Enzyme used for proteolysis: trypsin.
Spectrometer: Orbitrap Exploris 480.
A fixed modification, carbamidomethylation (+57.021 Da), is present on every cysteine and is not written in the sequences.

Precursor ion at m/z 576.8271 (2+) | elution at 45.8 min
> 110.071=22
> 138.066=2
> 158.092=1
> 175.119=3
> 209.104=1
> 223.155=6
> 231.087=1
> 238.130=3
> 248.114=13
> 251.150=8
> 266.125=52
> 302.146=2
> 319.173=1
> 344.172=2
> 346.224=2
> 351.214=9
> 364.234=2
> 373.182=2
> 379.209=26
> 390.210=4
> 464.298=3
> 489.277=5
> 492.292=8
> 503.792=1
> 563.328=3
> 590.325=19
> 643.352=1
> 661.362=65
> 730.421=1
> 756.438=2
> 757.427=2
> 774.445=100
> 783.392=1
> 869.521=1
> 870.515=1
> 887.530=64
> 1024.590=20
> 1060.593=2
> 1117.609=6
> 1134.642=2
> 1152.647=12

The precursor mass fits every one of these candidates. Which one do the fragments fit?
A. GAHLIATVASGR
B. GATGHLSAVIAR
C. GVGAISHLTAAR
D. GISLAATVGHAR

A.

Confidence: very high, 99%
Assignments:
m/z 110.071: immonium H
m/z 158.092: y1-NH3
m/z 175.119: y1
m/z 209.104: int. AH
m/z 223.155: int. HL-CO
m/z 238.130: a3
m/z 248.114: b3-H2O
m/z 251.150: int. HL
m/z 266.125: b3
m/z 302.146: y3-NH3
m/z 319.173: y3
m/z 351.214: a4
m/z 364.234: int. HLI
m/z 373.182: y4-NH3
m/z 379.209: b4
m/z 390.210: y4
m/z 464.298: a5
m/z 489.277: y5
m/z 492.292: b5
m/z 503.792: y10-H2O++
m/z 563.328: b6
m/z 590.325: y6
m/z 643.352: y7-H2O
m/z 661.362: y7
m/z 756.438: y8-H2O
m/z 757.427: y8-NH3
m/z 774.445: y8
m/z 869.521: y9-H2O
m/z 887.530: y9
m/z 1024.590: y10
m/z 1152.647: precursor